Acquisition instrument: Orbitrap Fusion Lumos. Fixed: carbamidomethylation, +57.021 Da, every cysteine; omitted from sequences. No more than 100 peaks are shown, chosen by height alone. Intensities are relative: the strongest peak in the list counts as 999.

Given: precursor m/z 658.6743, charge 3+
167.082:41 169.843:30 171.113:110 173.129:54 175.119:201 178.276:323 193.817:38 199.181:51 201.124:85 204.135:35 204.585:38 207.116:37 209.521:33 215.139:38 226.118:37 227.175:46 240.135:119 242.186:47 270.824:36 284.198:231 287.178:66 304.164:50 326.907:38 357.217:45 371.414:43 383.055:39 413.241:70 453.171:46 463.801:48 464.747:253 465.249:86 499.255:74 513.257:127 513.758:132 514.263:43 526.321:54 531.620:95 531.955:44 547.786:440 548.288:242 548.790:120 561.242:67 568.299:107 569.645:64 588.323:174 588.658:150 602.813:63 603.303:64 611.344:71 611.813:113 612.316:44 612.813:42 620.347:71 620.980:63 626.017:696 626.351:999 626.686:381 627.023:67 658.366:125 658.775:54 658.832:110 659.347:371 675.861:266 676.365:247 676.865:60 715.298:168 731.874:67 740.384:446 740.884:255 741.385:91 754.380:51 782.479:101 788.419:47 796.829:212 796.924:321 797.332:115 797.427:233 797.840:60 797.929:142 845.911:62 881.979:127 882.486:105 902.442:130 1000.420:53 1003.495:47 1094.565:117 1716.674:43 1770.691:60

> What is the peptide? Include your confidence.
1) LGILEKQPS[Phospho]PEEIRER [firm, 99%]

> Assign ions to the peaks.
171.113	b2
175.119	y1
199.181	IL-28 internal
226.118	QP internal
227.175	IL internal
284.198	b3
287.178	y4(2+)
304.164	y2
413.241	GILE internal
464.747	y7(2+)
465.249	y7(2+) M+1
499.255	y8-98(2+)
526.321	b5
547.786	y9-98(2+)
548.288	y9-98(2+) M+1
548.790	y9-98(2+) M+2
611.813	y10-98(2+)
612.316	y10-98(2+) M+1
612.813	y10-98(2+) M+2
620.980	y15(3+)
626.017	precursor-98(3+)
626.351	precursor-98(3+) M+1
626.686	precursor-98(3+) M+2
627.023	precursor-98(3+) M+3
675.861	y11-98(2+)
676.365	y11-98(2+) M+1
676.865	y11-98(2+) M+2
740.384	y12-98(2+)
740.884	y12-98(2+) M+1
741.385	y12-98(2+) M+2
754.380	PEEIRE internal
782.479	b7
796.924	y13-98(2+)
797.427	y13-98(2+) M+1
797.929	y13-98(2+) M+2
845.911	y13(2+)
881.979	y15-98(2+)
882.486	y15-98(2+) M+1
1094.565	y9-98